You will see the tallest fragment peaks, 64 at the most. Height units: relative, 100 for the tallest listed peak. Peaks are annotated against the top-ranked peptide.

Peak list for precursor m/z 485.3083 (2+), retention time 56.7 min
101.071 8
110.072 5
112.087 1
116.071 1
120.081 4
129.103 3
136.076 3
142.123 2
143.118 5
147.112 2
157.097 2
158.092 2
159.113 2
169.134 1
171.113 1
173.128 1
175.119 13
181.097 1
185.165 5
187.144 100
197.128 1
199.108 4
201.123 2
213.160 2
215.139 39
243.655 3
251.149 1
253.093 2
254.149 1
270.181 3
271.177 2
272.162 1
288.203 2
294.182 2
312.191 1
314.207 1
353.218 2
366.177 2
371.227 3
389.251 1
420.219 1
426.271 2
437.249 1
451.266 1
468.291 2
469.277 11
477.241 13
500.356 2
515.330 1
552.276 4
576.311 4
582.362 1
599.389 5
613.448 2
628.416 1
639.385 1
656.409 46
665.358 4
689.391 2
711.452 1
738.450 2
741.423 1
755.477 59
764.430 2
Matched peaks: 175.119 y1, 288.203 y2, 389.251 y3, 243.655 y4++, 599.389 y5, 656.409 y6, 755.477 y7, 215.139 b2, 314.207 b3, 371.227 b4, 158.092 y1-NH3, 271.177 y2-NH3, 468.291 y4-H2O, 469.277 y4-NH3, 582.362 y5-NH3, 639.385 y6-NH3, 738.450 y7-NH3, 426.271 y8-NH3++, 197.128 b2-H2O, 353.218 b4-H2O, 187.144 a2, 129.103 internal-VG-CO, 143.118 internal-GL-CO, 157.097 internal-VG, 171.113 internal-GL, 181.097 internal-PT-H2O, 185.165 internal-LV-CO, 199.108 internal-PT, 213.160 internal-LV, 270.181 internal-LVG, 294.182 internal-LPT-H2O, 312.191 internal-LPT, 112.087 imm R-NH3
Likeliest peptide: TLVGLPTIR (99%)
PTMs: none | Molecular formula: C44H80N12O12 | Monoisotopic mass: 968.6019 Da | Precursor mass error: +0.2 ppm | Explained intensity: 80% | Bond coverage: 7 of 8 | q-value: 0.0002 | Cleavage: one end was not made by the enzyme

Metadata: The sample was taken from Drosophila melanogaster. Enzymatic digestion was performed using trypsin. Fragment spectra were generated by HCD and measured on Q Exactive.